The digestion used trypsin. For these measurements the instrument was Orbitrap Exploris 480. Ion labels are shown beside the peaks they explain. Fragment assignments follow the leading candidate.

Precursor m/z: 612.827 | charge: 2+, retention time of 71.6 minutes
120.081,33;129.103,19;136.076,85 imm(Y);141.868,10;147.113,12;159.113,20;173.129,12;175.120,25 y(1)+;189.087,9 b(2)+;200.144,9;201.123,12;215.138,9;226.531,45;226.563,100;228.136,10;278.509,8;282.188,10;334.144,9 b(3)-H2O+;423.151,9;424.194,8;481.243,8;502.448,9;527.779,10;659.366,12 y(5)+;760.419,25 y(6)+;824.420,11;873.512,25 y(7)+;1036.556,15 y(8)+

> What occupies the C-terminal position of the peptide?
It is arginine (R).

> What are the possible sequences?
1) TSYLTELIER: 0.99